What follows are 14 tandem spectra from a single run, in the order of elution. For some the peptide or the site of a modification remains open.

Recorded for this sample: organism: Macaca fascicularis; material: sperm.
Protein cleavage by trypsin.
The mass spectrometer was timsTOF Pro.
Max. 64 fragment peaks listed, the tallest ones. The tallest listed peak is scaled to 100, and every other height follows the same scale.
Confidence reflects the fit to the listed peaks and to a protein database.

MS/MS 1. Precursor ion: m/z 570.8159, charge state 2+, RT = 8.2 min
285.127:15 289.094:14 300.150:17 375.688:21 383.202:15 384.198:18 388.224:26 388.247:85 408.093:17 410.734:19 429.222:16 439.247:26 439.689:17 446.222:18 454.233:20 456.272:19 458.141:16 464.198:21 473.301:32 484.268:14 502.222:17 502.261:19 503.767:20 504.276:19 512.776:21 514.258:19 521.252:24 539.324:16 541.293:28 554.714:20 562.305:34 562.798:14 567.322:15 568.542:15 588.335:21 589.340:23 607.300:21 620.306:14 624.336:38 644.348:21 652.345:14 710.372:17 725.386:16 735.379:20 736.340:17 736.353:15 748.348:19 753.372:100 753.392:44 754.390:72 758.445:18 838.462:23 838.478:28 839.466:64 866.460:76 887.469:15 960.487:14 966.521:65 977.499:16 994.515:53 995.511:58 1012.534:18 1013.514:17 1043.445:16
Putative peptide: unidentified

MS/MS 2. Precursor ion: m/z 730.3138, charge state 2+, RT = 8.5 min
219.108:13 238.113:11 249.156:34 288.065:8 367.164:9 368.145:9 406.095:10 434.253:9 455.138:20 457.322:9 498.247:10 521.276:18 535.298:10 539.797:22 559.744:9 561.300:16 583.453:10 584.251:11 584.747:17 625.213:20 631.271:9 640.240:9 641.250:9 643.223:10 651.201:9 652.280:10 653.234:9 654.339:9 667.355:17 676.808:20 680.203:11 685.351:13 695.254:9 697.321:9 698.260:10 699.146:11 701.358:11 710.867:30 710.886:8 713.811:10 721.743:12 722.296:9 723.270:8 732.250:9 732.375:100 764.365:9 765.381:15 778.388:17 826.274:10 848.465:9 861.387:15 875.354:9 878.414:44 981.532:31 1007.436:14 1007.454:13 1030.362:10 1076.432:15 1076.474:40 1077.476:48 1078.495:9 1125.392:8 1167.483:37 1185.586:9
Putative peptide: no reliable match

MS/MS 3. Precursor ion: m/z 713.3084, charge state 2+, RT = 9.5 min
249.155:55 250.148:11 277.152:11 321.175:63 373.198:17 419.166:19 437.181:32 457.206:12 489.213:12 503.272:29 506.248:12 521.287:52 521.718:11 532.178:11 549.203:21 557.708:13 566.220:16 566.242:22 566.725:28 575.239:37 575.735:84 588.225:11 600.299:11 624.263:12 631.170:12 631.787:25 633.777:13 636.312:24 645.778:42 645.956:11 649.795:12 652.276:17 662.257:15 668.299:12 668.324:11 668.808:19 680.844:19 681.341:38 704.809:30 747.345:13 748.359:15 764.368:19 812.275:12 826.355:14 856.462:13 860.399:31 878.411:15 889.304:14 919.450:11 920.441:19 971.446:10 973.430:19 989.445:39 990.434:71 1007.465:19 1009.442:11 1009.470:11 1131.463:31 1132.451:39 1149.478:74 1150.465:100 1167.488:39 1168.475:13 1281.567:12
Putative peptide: unidentified

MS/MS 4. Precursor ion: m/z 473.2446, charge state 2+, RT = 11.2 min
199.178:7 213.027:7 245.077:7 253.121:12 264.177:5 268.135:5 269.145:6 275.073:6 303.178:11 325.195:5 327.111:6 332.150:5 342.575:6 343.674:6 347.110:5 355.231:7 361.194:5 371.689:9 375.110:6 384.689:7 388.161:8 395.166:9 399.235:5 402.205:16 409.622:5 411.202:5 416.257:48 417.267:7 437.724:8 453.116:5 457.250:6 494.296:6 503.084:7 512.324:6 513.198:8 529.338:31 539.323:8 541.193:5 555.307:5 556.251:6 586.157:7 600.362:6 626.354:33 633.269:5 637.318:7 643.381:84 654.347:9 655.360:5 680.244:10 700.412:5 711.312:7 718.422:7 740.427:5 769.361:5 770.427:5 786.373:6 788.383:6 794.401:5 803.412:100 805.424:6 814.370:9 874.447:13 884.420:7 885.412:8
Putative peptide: AAC[Carbamidomethyl]NLLQR
Reliability: 98%
Other contenders: none found
Marked peaks:
ion	m/z
y2	303.178
internal LLQ	355.231
internal C[Carbamidomethyl]NL	388.161
y3-NH3	399.235
y6++	402.205
y3	416.257
y7++	437.724
b5-NH3	513.198
y4	529.338
y5-NH3	626.354
y5	643.381
y6-NH3	786.373
y6	803.412
y7	874.447

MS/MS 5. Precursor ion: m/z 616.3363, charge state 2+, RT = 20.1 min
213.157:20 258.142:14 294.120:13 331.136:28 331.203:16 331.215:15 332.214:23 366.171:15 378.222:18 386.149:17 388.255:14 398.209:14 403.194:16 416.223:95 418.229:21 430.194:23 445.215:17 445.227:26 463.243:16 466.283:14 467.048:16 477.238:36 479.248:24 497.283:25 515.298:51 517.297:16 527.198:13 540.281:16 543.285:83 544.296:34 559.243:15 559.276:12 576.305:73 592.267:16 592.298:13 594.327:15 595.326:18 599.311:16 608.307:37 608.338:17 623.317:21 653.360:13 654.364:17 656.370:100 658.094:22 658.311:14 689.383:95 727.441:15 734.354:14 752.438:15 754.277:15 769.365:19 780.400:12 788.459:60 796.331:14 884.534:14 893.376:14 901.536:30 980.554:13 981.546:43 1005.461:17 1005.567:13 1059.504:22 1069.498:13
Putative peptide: no confident match

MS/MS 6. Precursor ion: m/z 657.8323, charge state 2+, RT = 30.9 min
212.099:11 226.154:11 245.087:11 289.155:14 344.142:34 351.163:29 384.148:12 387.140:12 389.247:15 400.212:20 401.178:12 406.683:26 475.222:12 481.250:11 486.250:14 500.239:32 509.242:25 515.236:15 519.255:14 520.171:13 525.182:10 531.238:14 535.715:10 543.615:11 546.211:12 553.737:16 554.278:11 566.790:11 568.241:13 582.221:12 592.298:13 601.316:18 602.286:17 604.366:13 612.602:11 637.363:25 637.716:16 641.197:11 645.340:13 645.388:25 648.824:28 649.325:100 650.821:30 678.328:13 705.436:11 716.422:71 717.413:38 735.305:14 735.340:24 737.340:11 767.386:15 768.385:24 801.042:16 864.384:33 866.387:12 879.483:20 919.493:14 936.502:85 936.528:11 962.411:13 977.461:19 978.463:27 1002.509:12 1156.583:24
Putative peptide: GTGYGYANITIGK
Reliability: 90%
Other contenders: none found
Marked peaks:
ion	m/z
internal YGY	384.148
internal ANIT	400.212
y6	645.388
precursor-H2O++	648.824
y7	716.422
y8	879.483
y9	936.502
y11	1156.583

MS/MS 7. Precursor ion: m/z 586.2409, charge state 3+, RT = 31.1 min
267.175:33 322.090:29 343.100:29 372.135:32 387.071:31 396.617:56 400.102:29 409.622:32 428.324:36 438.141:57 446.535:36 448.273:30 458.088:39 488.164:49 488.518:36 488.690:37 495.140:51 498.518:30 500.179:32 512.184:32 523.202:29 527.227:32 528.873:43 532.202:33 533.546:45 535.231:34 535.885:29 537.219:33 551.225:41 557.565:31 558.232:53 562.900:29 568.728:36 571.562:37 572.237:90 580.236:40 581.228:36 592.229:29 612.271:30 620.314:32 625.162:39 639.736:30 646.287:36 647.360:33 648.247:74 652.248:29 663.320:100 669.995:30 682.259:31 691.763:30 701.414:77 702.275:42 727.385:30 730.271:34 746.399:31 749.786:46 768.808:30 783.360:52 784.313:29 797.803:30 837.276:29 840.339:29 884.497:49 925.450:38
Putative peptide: no confident match

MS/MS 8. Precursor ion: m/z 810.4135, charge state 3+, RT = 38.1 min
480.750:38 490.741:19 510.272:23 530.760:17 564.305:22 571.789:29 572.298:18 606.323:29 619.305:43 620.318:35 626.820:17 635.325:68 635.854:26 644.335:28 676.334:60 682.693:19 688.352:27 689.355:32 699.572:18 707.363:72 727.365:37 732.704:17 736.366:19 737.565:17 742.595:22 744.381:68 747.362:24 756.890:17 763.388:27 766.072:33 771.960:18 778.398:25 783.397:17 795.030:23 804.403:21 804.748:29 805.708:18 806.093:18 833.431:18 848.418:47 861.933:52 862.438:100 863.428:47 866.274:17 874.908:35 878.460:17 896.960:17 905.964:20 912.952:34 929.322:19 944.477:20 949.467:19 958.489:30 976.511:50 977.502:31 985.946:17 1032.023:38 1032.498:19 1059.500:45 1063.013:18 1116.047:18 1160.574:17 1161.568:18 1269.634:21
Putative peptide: unknown

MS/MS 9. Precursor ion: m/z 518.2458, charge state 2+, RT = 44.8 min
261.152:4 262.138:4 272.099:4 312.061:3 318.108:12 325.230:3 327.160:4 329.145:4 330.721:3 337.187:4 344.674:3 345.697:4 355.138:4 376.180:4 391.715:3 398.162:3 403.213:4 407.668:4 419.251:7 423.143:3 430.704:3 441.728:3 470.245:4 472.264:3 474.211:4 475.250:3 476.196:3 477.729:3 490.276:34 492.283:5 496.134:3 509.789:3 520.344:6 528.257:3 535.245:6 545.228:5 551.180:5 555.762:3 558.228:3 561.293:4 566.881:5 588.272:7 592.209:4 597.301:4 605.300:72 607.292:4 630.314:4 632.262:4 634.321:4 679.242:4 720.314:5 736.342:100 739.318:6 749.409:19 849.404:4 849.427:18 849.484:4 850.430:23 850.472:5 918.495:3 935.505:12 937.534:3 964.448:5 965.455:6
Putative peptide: unassigned

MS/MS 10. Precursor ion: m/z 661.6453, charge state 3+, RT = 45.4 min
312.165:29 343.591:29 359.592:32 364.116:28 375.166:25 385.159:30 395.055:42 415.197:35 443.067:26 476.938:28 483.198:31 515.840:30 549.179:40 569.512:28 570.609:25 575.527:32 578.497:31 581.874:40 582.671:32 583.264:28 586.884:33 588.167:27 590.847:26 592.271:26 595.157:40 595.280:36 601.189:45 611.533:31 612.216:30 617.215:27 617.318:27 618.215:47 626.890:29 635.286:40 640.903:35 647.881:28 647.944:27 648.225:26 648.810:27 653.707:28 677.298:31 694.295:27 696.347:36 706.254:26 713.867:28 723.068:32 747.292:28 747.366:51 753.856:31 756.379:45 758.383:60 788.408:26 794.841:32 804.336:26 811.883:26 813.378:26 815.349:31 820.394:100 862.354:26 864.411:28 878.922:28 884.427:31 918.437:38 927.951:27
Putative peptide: unknown

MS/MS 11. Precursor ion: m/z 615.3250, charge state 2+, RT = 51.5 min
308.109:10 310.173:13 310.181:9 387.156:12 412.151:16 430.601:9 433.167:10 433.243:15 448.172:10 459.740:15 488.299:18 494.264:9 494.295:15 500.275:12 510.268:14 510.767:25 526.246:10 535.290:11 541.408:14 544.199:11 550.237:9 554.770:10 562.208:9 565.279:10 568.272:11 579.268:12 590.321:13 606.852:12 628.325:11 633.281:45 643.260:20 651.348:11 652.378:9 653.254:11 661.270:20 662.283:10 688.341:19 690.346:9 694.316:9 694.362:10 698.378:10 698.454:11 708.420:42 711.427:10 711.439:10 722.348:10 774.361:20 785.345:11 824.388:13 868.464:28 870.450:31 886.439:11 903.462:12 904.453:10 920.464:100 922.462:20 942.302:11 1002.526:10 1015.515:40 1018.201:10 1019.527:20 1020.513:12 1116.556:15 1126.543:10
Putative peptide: LTFC[Carbamidomethyl]TLALYK
Reliability: 95%
Other contenders: none found
Marked peaks:
ion	m/z
y2	310.173
y4	494.295
y6	708.420
y7	868.464
b8	920.464
y8	1015.515
y9	1116.556

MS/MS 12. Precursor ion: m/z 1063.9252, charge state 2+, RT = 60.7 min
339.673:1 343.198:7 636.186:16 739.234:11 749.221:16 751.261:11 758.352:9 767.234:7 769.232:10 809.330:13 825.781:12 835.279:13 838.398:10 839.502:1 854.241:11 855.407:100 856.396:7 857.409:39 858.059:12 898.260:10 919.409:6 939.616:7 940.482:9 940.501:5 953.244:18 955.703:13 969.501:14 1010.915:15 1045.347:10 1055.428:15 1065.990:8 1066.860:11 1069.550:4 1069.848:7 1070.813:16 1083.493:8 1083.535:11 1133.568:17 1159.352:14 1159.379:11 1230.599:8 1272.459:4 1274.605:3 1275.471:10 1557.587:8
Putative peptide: none found

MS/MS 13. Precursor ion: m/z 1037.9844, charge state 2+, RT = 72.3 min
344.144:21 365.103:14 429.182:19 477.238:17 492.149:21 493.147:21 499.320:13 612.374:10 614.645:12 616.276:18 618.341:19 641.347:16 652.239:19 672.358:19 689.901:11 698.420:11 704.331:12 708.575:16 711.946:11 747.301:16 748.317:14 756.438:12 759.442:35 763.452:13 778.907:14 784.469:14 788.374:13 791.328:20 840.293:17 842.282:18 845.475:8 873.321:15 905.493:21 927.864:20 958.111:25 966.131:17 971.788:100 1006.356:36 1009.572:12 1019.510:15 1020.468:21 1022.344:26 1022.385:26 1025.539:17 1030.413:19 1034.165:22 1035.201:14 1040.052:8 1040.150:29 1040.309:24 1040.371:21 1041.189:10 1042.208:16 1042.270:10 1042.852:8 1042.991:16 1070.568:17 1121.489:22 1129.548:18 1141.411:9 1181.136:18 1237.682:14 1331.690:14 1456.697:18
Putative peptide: no reliable match

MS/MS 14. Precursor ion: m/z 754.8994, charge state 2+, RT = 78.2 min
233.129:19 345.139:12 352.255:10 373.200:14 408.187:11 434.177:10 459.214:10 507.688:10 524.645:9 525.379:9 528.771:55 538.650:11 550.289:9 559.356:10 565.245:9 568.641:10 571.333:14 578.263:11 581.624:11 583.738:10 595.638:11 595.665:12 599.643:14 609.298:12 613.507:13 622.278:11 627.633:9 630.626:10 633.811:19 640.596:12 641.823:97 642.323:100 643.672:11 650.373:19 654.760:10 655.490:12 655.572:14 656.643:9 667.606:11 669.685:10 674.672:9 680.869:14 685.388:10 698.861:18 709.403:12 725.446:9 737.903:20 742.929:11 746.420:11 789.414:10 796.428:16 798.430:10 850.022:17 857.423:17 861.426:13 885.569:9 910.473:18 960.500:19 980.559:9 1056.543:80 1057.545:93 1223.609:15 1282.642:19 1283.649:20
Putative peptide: none found